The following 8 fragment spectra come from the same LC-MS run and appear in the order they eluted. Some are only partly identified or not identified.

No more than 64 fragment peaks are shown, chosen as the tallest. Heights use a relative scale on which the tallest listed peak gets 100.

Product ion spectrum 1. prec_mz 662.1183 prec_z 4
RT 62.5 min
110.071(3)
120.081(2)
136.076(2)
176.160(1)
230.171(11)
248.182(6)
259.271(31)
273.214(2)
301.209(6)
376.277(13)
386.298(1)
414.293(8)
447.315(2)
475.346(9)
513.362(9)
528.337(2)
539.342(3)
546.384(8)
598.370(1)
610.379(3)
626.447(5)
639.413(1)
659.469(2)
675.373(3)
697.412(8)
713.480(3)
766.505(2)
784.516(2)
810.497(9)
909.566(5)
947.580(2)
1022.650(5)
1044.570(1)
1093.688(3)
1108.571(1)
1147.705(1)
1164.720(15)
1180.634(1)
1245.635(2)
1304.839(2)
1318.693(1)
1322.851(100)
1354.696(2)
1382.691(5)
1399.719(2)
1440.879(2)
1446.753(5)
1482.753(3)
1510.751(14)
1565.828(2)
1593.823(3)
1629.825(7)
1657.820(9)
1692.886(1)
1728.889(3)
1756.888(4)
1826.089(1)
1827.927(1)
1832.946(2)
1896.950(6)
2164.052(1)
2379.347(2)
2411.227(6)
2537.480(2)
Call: (tmt)-LNAM(ox)YQAAHHQFVASALAVK(tmt) at M+1 0.98
Explained peaks:
110.071  immonium H
120.081  immonium F
136.076  immonium Y
230.171  tag ion
376.277  y1
475.346  y2
528.337  b3
546.384  y3
659.469  y4
675.373  b4
713.480  y5-NH3
1044.570  b8-CH4SO
1108.571  b8
1245.635  b9
1318.693  b10-CH4SO
1354.696  a10
1382.691  b10
1446.753  b11-CH4SO
1482.753  a11
1510.751  b11
1593.823  b12-CH4SO
1629.825  a12
1657.820  b12
1692.886  b13-CH4SO
1728.889  a13
1756.888  b13
1827.927  b14
1896.950  b15-H2O

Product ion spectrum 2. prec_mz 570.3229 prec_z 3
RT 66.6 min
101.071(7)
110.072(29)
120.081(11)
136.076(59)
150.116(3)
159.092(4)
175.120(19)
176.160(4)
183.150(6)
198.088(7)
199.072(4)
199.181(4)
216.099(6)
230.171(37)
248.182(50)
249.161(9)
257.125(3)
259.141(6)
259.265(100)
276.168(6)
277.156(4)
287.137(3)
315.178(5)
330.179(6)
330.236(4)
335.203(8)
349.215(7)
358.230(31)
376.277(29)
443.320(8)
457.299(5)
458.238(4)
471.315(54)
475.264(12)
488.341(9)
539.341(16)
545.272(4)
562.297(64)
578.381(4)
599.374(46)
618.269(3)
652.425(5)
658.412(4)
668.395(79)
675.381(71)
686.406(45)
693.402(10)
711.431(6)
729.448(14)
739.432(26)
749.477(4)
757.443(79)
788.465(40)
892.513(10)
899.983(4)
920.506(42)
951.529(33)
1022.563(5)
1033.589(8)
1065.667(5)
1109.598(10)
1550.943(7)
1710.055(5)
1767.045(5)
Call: (tmt)-GALQSAYLLSQATR at M+1 0.99
Explained peaks:
101.071  immonium Q
136.076  immonium Y
175.120  y1
198.088  int QS-H2O
216.099  int QS
230.171  tag ion
249.161  int YL-CO
259.141  y2-NH3
276.168  y2
277.156  int YL
287.137  int QSA
330.179  y3-NH3
330.236  a2
358.230  b2
443.320  a3
458.238  y4-NH3
471.315  b3
475.264  y4
545.272  y5-NH3
562.297  y5
599.374  b4
658.412  a5
668.395  b5-H2O
675.381  y6
686.406  b5
729.448  a6
739.432  b6-H2O
757.443  b6
788.465  y7
892.513  a7
920.506  b7
951.529  y8
1022.563  y9
1033.589  b8
1109.598  y10

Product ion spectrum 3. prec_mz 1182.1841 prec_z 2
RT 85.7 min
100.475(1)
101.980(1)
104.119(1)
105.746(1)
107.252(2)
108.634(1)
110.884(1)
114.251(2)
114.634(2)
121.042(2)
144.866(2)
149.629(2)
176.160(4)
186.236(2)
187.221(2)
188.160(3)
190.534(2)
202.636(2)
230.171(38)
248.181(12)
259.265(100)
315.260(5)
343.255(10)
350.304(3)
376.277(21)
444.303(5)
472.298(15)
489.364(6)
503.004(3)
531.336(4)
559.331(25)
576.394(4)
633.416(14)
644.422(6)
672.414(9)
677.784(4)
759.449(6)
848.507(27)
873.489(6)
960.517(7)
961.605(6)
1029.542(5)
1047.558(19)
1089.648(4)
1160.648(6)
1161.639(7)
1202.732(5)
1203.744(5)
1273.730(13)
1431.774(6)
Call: (tmt)-LESISNSSILQIGSAGSIK(tmt) at M+1 0.99
Explained peaks:
230.171  tag ion
315.260  a1
343.255  b1
376.277  y1
444.303  a2
472.298  b2
489.364  y2
531.336  a3
559.331  b3
576.394  y3
633.416  y4
644.422  a4
672.414  b4
759.449  b5
848.507  y7
873.489  b6
960.517  b7
961.605  y8
1029.542  b8-H2O
1047.558  b8
1089.648  y9
1160.648  b9
1202.732  y10
1203.744  y10+i
1273.730  b10

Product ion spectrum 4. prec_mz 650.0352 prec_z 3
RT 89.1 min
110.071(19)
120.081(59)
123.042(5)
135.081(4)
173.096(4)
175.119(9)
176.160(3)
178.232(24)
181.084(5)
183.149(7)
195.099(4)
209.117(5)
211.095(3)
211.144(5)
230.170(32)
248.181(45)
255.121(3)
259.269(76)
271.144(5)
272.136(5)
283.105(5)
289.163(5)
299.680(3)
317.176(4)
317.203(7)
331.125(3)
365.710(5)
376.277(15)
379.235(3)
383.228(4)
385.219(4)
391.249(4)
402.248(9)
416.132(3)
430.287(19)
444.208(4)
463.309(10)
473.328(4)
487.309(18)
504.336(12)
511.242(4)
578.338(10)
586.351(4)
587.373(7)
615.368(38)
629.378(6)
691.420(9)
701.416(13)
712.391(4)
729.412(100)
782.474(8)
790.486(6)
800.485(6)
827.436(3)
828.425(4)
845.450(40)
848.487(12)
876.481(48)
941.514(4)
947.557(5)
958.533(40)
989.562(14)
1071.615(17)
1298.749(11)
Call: (tmt)-SLGQNFLIDTNILNR at M+1 0.99
Explained peaks:
120.081  immonium F
175.119  y1
230.170  tag ion
272.136  y2-NH3
289.163  y2
317.203  b1
331.125  int DTN
385.219  y3-NH3
402.248  y3
430.287  b2
444.208  int IDTN
487.309  b3
587.373  a4
615.368  b4
629.378  y5
701.416  a5
712.391  b5-NH3
729.412  b5
827.436  y7-H2O
828.425  y7-NH3
845.450  y7
848.487  a6
876.481  b6
941.514  y8-NH3
958.533  y8
989.562  b7
1071.615  y9

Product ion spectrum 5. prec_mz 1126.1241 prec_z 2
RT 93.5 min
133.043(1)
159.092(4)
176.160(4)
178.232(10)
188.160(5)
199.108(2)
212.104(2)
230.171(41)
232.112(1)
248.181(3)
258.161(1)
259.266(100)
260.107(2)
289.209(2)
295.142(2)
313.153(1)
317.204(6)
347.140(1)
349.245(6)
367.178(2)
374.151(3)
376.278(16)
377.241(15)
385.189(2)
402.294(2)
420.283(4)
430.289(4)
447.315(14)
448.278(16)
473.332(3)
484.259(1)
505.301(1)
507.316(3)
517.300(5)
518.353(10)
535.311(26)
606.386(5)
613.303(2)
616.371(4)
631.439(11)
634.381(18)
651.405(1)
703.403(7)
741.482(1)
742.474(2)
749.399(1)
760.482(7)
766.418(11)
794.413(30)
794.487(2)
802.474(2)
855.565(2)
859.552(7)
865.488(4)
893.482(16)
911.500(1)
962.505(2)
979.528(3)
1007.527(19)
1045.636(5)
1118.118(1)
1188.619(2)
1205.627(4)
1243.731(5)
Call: (tmt)-FASVC(cam)VNPTWVELAAK(tmt) at M+1 0.99
Explained peaks:
133.043  immonium C(cam)
159.092  immonium W
199.108  int PT
212.104  int NP
230.171  tag ion
232.112  int VC(cam)-CO
260.107  int VC(cam)
295.142  int NPT-H2O
313.153  int NPT
347.140  int SVC(cam)
349.245  a1
367.178  int PTW-H2O
374.151  int C(cam)VN
376.278  y1
377.241  b1
385.189  int PTW
420.283  a2
430.289  y2-NH3
447.315  y2
448.278  b2
484.259  int PTWV
507.316  a3
517.300  b3-H2O
518.353  y3
535.311  b3
606.386  a4
613.303  int PTWVE
616.371  b4-H2O
631.439  y4
634.381  b4
742.474  y5-H2O
760.482  y5
766.418  a5
794.413  b5
859.552  y6
865.488  a6
893.482  b6
979.528  a7
1007.527  b7
1045.636  y7
1205.627  b9
1243.731  y9

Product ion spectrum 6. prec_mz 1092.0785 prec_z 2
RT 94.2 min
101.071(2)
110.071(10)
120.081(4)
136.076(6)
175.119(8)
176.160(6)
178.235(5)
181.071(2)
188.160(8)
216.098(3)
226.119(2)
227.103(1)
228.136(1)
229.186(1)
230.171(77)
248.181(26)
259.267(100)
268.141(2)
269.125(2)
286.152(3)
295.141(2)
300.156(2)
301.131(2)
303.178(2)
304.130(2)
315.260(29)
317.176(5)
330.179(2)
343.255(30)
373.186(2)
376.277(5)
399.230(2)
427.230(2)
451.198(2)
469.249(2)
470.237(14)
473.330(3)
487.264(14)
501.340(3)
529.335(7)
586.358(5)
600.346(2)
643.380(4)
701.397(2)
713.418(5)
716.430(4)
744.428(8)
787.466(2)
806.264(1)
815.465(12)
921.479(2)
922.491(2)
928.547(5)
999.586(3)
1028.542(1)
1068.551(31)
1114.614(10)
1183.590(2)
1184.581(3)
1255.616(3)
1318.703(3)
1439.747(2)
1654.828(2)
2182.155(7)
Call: (tmt)-IWGGTALADFGYTIPSQR at M+1 0.99
Explained peaks:
101.071  immonium Q
120.081  immonium F
136.076  immonium Y
175.119  y1
216.098  int SQ
230.171  tag ion
286.152  y2-NH3
300.156  int LAD
301.131  int WGG
303.178  y2
315.260  a1
343.255  b1
373.186  y3-NH3
469.249  y4-H2O
470.237  y4-NH3
487.264  y4
501.340  a2
529.335  b2
586.358  b3
600.346  y5
643.380  b4
701.397  y6
716.430  a5
744.428  b5
787.466  a6
815.465  b6
921.479  y8
928.547  b7
999.586  b8
1068.551  y9
1114.614  b9
1318.703  b11
2182.155  precursor

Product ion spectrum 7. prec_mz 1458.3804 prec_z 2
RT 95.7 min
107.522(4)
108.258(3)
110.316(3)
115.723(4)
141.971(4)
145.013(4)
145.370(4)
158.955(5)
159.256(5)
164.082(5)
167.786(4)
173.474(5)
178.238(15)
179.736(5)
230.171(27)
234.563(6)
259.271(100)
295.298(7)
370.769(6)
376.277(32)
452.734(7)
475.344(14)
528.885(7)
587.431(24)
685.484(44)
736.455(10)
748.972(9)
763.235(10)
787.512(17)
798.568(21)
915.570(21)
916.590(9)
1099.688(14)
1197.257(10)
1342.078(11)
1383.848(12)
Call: (tmt)-K(tmt)AEQIATGLTVGSWTDLPLVK(tmt) at M+1 0.90
Explained peaks:
230.171  tag ion
376.277  y1
475.344  y2
587.431  b1
685.484  y4
736.455  b10(2+)
787.512  b3
798.568  y5
915.570  b4
1099.688  b6

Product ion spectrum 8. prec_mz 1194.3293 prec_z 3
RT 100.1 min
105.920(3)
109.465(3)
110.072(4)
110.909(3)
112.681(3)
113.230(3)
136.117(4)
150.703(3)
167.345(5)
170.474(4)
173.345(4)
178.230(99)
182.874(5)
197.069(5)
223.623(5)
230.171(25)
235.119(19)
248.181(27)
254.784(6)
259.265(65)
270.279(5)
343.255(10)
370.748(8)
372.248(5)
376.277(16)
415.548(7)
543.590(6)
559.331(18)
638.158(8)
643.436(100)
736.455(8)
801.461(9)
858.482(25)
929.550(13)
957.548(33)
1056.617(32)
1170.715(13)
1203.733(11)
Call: (tmt)-LSEIEGVVINTPQM(ox)NSAPHIINFSVPGIK(tmt) at M+2 0.75
Explained peaks:
110.072  immonium H
230.171  tag ion
235.119  int PH
343.255  b1
376.277  y1
559.331  b3
643.436  y4
801.461  b5
858.482  b6
929.550  a7
957.548  b7
1056.617  b8
1203.733  y9

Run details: In terms of species, the sample is from Bacillus subtilis PY79. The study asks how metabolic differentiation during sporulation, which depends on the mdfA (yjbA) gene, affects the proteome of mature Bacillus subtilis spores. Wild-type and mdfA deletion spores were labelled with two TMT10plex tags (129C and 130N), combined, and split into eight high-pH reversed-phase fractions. The sample: strain: PY79; material: mature spores; extract: high pH reversed-phase peptide fraction; fraction: 7. The digestion used trypsin. These spectra were measured on Orbitrap Fusion.